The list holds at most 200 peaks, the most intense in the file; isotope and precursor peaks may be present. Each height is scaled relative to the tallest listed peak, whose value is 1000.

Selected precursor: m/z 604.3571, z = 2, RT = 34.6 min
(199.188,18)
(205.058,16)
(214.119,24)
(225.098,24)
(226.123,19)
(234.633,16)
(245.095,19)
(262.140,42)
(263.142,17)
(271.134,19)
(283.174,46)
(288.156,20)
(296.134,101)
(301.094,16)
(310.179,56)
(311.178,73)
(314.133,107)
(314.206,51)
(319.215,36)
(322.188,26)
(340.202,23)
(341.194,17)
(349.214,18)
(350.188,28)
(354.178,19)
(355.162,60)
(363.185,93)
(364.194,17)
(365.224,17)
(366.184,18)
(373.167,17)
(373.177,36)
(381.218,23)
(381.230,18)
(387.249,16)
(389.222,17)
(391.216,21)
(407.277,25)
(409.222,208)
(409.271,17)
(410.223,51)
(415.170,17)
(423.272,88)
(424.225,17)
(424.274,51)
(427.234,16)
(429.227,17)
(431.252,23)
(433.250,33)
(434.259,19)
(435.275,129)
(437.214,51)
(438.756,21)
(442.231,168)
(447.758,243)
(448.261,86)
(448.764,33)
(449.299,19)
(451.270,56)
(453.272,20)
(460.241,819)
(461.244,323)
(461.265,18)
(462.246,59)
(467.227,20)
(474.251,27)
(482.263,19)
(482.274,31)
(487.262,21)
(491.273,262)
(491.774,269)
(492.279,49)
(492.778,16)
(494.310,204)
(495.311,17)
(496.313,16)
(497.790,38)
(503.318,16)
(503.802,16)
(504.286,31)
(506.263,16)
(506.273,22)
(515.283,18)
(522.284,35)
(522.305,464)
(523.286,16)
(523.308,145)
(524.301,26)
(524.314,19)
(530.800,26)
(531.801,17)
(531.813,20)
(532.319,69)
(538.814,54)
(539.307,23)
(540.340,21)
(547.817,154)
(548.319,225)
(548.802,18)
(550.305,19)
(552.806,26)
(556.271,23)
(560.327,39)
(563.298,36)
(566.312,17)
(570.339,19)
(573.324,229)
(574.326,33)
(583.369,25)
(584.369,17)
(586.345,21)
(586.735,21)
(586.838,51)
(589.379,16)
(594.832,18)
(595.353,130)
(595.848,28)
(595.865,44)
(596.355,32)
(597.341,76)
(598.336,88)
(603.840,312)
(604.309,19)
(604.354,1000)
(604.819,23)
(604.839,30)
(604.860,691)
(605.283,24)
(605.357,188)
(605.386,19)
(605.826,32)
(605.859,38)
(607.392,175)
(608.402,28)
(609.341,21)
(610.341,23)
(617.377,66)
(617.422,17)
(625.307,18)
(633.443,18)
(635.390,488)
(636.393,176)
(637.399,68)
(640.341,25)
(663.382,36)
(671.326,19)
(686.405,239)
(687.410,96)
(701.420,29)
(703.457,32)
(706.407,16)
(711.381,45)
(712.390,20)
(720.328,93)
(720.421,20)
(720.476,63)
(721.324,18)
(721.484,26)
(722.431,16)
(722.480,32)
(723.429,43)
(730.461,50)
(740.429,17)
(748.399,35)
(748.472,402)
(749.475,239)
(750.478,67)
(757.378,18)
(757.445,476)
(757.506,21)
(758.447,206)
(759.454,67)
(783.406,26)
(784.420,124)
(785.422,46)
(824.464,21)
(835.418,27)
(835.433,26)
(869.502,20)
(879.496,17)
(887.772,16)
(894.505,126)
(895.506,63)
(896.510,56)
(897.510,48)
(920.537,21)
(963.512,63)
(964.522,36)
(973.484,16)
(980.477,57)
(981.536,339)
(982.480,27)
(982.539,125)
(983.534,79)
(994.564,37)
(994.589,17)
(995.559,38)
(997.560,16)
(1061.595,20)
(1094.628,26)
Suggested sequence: LLSHAIIPTDK [99%]
Mods: none | Calculated monoisotopic mass: 1206.6972 Da | Matched intensity: 73% | Bonds covered: 10 of 10 | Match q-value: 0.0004 | Observed mass: 1206.700 Da
Ion assignments: 225.098 int SH | 262.140 y2 | 263.142 y2 iso1 | 296.134 int SHA | 314.133 int PTD | 314.206 b3 | 322.188 int HAI | 363.185 y3 | 409.222 int LSHA | 410.223 int LSHA iso1 | 423.272 b8 2+ | 433.250 b4-H2O | 435.275 int HAII | 438.756 y8-H2O 2+ | 442.231 y4-H2O | 447.758 y8 2+ | 448.261 y8 2+ iso1 | 448.764 y8 2+ iso2 | 451.270 b4 | 460.241 y4 | 461.244 y4 iso1 | 462.246 y4 iso2 | 482.274 y9-H2O 2+ | 491.273 y9 2+ | 491.774 y9 2+ iso1 | 492.279 y9 2+ iso2 | 492.778 y9 2+ iso3 | 494.310 a5 | 495.311 a5 iso1 | 504.286 b5-H2O | 522.305 b5 | 523.308 b5 iso1 | 524.314 b5 iso2 | 538.814 y10-H2O 2+ | 539.307 y10-NH3 2+ | 547.817 y10 2+ | 573.324 y5 | 574.326 y5 iso1 | 595.353 prec-H2O 2+ | 604.354 prec 2+ | 604.860 prec 2+ iso1 | 605.357 prec 2+ iso2 | 605.859 prec 2+ iso3 | 607.392 a6 | 617.377 b6-H2O | 635.390 b6 | 636.393 b6 iso1 | 637.399 b6 iso2 | 686.405 y6 | 687.410 y6 iso1 | 720.476 a7 | 721.484 a7 iso1 | 730.461 b7-H2O | 740.429 y7-NH3 | 748.472 b7 | 749.475 b7 iso1 | 750.478 b7 iso2 | 757.445 y7 | 758.447 y7 iso1 | 759.454 y7 iso2 | 894.505 y8 | 895.506 y8 iso1 | 896.510 y8 iso2 | 897.510 y8 iso3 | 963.512 y9-H2O | 964.522 y9-H2O iso1 | 981.536 y9 | 982.539 y9 iso1 | 983.534 y9 iso2 | 1061.595 b10 | 1094.628 y10

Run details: Sample species: Adineta vaga. The sample: material: whole animal soluble protein extract. Digestion of the proteins employed trypsin. Instrument: timsTOF Pro.